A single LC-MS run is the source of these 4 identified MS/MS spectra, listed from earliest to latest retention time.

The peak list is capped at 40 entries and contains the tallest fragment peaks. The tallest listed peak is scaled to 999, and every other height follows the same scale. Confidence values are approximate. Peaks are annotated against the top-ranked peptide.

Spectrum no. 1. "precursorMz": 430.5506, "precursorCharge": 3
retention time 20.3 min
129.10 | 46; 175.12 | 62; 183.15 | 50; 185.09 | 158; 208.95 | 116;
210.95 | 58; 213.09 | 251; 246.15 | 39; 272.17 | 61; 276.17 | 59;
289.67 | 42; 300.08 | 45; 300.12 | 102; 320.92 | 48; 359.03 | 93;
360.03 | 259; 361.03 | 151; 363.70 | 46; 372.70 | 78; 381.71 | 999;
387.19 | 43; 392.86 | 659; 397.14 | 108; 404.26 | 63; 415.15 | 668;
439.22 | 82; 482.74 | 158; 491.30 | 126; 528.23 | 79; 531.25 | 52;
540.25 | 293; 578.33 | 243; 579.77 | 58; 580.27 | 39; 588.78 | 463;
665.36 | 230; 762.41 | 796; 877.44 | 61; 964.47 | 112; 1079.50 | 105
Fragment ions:
- y1 +R, 175.12
- y2 +T, 276.17
- y3 +K, 404.26
- y4 +S, 491.30
- y4++, 246.15
- y5 +S, 578.33
- y5++, 289.67
- y6 +S, 665.36
- y7 +P, 762.41
- y7++, 381.71
- y8 +D, 877.44
- y8++, 439.22
- y9 +S, 964.47
- y9++, 482.74
- y10 +D, 1079.50
- y10++, 540.25
- y11++ +P, 588.78
- y11+++, 392.86
- b5, 528.23
- y7-H2O++, 372.70
- y10-H2O++, 531.25
- y11-H2O++, 579.77
- y11-NH3++, 580.27
- a2, 183.15
- internal PS, 185.09
- internal PD, 213.09
- internal PDS, 300.12
- internal PDSD, 415.15
Best candidate: IPDSDPSSSKTR
Chance of being right: 99%
Formula: C52H88N16O22; Bonds covered: 11 of 11; Residues the ladder does not order: none

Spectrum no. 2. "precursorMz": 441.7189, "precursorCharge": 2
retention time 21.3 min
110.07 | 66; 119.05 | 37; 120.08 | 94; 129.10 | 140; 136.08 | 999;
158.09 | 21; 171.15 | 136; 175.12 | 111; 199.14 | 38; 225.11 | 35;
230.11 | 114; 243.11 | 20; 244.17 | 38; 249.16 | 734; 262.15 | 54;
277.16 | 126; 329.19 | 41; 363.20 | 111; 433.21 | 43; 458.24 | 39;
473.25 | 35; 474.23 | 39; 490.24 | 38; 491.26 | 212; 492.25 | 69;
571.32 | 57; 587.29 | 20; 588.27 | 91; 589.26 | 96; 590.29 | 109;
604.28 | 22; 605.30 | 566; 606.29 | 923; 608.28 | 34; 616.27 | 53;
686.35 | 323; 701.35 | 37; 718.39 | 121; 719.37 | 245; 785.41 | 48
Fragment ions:
- y1 +R, 175.12
- y2 +S, 262.15
- y3 +T, 363.20
- y4 +Q, 491.26
- y5 +N[Deamidated], 606.29
- y6 +L, 719.37
- b2 +YL, 277.16
- y1-NH3, 158.09
- y4-H2O, 473.25
- y4-NH3, 474.23
- y5-H2O, 588.27
- y5-NH3, 589.26
- a2, 249.16
- internal QT, 230.11
- Imm-Y, 136.08
Best candidate: YLN[Deamidated]QTSR
Chance of being right: 90%
Formula: C37H59N11O14; Bonds covered: 6 of 6; Residues the ladder does not order: none

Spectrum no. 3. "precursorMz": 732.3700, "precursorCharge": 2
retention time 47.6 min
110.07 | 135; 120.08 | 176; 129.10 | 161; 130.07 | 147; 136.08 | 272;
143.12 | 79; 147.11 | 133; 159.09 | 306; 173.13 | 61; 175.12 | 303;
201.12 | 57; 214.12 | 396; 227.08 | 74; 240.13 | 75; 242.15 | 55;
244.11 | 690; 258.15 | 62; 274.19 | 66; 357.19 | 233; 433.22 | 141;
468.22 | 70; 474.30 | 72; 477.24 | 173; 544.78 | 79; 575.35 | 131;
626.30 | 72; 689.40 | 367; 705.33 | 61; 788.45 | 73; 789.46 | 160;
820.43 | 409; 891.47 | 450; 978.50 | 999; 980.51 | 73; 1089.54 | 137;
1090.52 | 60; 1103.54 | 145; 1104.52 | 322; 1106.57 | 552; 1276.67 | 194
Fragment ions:
- y1 +R, 175.12
- y2 +V, 274.19
- y4 +SI, 474.30
- y5 +T, 575.35
- y6 +N, 689.40
- y7 +M, 820.43
- y8 +A, 891.47
- y9 +S, 978.50
- y10 +Q, 1106.57
- y12 +GI, 1276.67
- b2 +WG, 244.11
- b3 +I, 357.19
- y10-NH3, 1089.54
- y10-H2O++, 544.78
- b4-NH3, 468.22
- internal SI-CO, 173.13
- internal SI, 201.12
- internal IQ, 242.15
- Imm-W, 159.09
Best candidate: WGIQSAMNTSIVR at M+1
Chance of being right: 90%
Formula: C63H103N19O19S; Bonds covered: 11 of 12; Residues the ladder does not order: S10-I11

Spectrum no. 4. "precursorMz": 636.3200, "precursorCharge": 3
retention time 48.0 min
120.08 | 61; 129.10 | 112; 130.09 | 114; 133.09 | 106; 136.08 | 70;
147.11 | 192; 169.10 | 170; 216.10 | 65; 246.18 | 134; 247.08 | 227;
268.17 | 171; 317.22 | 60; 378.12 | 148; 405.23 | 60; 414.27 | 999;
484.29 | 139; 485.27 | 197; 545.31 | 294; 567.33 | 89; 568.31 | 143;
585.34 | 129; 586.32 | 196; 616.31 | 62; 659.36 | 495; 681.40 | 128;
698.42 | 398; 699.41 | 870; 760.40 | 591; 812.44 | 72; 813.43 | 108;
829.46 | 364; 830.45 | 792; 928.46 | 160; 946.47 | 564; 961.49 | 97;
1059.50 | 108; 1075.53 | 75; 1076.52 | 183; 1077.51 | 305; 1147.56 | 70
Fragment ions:
- y1 +K, 147.11
- y2 +V, 246.18
- y3 +A, 317.22
- y4 +P, 414.27
- y5 +M, 545.31
- y6 +N, 659.36
- y7 +T, 760.40
- y9 +DA, 946.47
- y10 +M, 1077.51
- b5, 485.27
- b6 +T, 586.32
- b7 +L, 699.41
- b8 +M, 830.45
- b9 +M, 961.49
- b10 +D, 1076.52
- b11 +A, 1147.56
- y1-H2O, 129.10
- y1-NH3, 130.09
- y9-H2O, 928.46
- b2-NH3, 169.10
- b6-H2O, 568.31
- b7-H2O, 681.40
- b8-H2O, 812.44
- internal TN, 216.10
- internal MD, 247.08
- internal PAV, 268.17
- internal MMD, 378.12
Best candidate: KGQ[Deamidated]AVTLMMDATNMPAVK
Chance of being right: 98%
Formula: C80H139N21O26S3; Bonds covered: 13 of 17; Residues the ladder does not order: K1-V5

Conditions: Species: Homo sapiens. Enzymatic digestion was performed using trypsin. The fragmentation method was HCD.